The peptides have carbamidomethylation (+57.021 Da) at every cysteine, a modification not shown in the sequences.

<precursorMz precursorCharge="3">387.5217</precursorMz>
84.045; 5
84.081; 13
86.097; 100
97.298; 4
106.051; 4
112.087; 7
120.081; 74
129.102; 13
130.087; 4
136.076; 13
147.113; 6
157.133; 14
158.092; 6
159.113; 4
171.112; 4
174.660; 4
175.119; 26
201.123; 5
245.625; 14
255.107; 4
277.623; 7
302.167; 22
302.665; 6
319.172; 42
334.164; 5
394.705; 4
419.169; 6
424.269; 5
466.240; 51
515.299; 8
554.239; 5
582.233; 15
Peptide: M[Oxidation]DRYIFGSR (prob. 99%)
Modifications: oxidation on M1; Chemical formula: C50H77N15O15S; Monoisotopic mass: 1159.5444 Da; Precursor mass error: -1.0 ppm; Explained intensity: 69%; Backbone bonds with an ion: 5 of 8; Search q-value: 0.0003; Protein's organism: Caulobacter vibrioides
Peak labels: 86.097 [Imm-L/I]; 120.081 [Imm-F]; 466.240 [y4]; 319.172 [y3]; 175.119 [y1]; 582.233 [b4]; 136.076 [Imm-Y]; 112.087 [Imm-R-17]; 419.169 [b3]; 158.092 [y1-17]; 554.239 [a4]

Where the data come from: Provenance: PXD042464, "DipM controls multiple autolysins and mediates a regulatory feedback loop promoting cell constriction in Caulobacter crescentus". Derived from Caulobacter vibrioides. Sample details: strain: NA1000 derivative; material: cells; extract: anti-FLAG co-immunoprecipitation after formaldehyde crosslinking. The proteins underwent trypsin digestion. How were the spectra acquired? On Q Exactive Plus, using HCD.